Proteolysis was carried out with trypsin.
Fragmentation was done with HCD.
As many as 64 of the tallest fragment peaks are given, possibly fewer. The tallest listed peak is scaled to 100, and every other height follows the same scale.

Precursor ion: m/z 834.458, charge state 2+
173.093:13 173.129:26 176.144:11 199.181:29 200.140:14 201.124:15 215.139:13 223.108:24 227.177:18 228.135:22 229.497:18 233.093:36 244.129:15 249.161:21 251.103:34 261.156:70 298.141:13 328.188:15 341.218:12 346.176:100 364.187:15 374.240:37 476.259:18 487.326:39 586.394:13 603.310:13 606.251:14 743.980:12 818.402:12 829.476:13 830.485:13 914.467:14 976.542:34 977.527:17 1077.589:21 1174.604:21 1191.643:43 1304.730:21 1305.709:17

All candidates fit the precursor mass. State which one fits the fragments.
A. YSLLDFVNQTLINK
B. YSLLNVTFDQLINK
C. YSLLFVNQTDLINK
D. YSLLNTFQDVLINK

D, sequence YSLLNTFQDVLINK. b and y ions that find a matching peak: 8 for A, 8 for B, 7 for C and 11 for D.

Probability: 0.99
Assigned peaks:
internal SL-CO 173.129
internal LL-CO 199.181
internal LN-CO 200.140
internal SL 201.124
a2 223.108
internal LL 227.177
internal LN 228.135
b2-H2O 233.093
y2-NH3 244.129
b2 251.103
y2 261.156
internal DVL 328.188
internal LLN 341.218
b3-H2O 346.176
b3 364.187
y3 374.240
y4 487.326
y5 586.394
y7 829.476
y7 13C 830.485
y8 976.542
y9 1077.589
y10-NH3 1174.604
y10 1191.643
y11 1304.730